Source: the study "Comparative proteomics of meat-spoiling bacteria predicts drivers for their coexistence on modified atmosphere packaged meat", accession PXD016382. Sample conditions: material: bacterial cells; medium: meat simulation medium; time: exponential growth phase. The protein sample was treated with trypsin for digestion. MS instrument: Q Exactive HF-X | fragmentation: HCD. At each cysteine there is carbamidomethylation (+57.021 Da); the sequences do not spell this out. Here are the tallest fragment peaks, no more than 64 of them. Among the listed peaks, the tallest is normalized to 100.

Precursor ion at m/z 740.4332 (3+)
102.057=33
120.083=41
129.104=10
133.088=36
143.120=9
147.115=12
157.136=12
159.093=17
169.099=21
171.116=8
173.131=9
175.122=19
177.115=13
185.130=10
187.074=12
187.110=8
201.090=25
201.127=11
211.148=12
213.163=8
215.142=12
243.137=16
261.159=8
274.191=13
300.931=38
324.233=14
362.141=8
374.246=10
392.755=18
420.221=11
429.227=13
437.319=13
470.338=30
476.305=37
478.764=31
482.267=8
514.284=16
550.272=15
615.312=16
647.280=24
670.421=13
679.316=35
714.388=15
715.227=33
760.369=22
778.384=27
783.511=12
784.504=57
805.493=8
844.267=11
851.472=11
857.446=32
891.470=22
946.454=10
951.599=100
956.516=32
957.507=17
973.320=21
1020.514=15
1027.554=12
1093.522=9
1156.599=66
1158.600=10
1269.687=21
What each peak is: [(147.115, "y1 +K"), (261.159, "y2 +N"), (374.246, "y3 +L"), (784.504, "y7"), (392.755, "y7++"), (211.148, "b2 +PL"), (324.233, "b3 +L"), (437.319, "b4 +I"), (129.104, "y1-H2O"), (670.421, "y6-NH3"), (951.599, "y9-NH3"), (476.305, "y9-NH3++"), (102.057, "imm(E)")]
Peptide: PLLIIADDVDGEALPTLVLNK
Conf.: 0.90
Modifications: none
Formula: C101H171N23O32
Monoisotopic mass: 2218.2461 Da
Precursor error: +14.3 ppm
Share of listed intensity explained: 26%
Neutral mass: 2218.278 Da
Residues whose order the peaks leave open: P1-L2, I5-L14, P15-V18